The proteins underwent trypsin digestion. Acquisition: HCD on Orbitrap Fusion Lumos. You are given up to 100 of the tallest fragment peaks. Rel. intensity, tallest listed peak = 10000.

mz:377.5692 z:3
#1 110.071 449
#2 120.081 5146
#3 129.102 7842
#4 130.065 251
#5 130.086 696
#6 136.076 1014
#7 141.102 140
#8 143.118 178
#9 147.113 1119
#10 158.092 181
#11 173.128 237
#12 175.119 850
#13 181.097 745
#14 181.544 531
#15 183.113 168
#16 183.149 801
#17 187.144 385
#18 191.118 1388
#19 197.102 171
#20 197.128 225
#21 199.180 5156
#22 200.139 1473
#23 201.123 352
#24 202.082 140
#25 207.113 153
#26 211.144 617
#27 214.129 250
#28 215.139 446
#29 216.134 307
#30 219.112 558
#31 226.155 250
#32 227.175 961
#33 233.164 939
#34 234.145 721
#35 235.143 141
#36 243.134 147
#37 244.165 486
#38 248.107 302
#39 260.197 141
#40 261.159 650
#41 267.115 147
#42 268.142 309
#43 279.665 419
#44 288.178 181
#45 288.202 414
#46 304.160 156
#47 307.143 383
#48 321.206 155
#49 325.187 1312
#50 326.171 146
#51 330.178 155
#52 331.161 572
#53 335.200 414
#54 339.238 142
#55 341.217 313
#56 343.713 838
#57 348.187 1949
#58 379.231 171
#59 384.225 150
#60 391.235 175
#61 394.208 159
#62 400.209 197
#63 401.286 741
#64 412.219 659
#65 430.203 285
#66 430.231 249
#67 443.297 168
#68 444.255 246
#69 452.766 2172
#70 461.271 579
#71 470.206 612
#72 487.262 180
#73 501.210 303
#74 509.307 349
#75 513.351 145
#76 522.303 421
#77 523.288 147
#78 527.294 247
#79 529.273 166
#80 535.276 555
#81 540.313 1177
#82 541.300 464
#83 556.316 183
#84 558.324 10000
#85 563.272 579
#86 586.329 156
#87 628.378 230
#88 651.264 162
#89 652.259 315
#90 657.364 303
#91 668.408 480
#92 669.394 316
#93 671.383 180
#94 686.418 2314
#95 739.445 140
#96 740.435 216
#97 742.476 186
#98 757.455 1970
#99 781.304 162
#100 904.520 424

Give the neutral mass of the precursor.
1129.686 Da = 3 × (m/z − 1.00728).

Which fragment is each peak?
147.113  y1 +K
234.145  y2 +S
348.187  y3 +N
461.271  y4 +I
558.324  y5 +P
279.665  y5^2
686.418  y6 +K
343.713  y6^2
757.455  y7 +A
379.231  y7^2
904.520  y8 +F
452.766  y8^2
509.307  y9^2 +I
227.175  b2 +LI
129.102  y1-18
130.086  y1-17
216.134  y2-18
330.178  y3-18
331.161  y3-17
540.313  y5-18
541.300  y5-17
668.408  y6-18
669.394  y6-17
335.200  y6-17^2
739.445  y7-18
740.435  y7-17
444.255  y8-17^2
199.180  a2
183.149  internal-PI-28
191.118  internal-FA-28
200.139  internal-AK
202.082  internal-NS
211.144  internal-PI
219.112  internal-FA
226.155  internal-KP
233.164  internal-IF-28
261.159  internal-IF
325.187  internal-PIN
339.238  internal-KPI
412.219  internal-PINS
120.081  Imm-F

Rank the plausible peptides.
- LIFAKPINSK (0.99)

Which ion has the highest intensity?
The ion observed at m/z 558.324 is y5. It represents the last 5 residues (PINSK), charge 1+.

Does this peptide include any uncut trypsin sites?
Zero.

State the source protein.
Protein lin-54 homolog (LIN54, Q6MZP7), residues 245 to 254.

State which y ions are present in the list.
y1, y2, y3, y4, y5, y6, y7, y8 and y9.